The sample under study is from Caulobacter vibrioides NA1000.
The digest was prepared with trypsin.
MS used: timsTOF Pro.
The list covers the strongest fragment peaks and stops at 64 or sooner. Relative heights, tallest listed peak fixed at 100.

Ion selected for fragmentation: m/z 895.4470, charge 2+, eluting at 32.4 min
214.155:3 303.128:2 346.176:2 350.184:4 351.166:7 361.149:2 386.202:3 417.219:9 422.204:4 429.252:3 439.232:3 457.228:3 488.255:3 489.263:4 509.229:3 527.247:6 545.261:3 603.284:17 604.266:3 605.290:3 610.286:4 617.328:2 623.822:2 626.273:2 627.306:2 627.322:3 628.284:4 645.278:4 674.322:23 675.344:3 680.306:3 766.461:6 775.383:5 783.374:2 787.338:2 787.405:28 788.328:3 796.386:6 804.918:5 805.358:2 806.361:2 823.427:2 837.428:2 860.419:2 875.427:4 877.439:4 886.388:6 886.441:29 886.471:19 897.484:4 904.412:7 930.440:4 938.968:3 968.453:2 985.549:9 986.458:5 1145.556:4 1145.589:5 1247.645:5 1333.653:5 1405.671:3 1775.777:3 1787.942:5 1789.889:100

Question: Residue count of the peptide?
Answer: 18 residues long.

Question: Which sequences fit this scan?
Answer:
1) QIGSASTC[Carbamidomethyl]VVIADAANGR (99%)

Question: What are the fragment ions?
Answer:
- y4, 417.22
- y5, 488.26
- y6, 603.28
- y7, 674.32
- y8, 787.41
- y9, 886.47
- y10, 985.55
- y11, 1145.59
- y12++, 623.82
- y13, 1333.65
- b4, 386.20
- b8, 805.36
- b9, 904.41
- b5-H2O, 439.23
- b6-NH3, 527.25
- b7-H2O, 627.31
- b7-NH3, 628.28
- b8-H2O, 787.34
- b8-NH3, 788.33
- b10-NH3, 986.46
- a2, 214.16
- precursor-H2O++, 886.44
- precursor, 1789.89
- int. GSAS, 303.13
- b8 iso1, 806.36

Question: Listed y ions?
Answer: y4, y5, y6, y7, y8, y9, y10, y11, y12 and y13.

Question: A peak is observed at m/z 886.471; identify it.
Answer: The signal at m/z 886.471 corresponds to y9, namely the last 9 residues (VIADAANGR), charge 1+.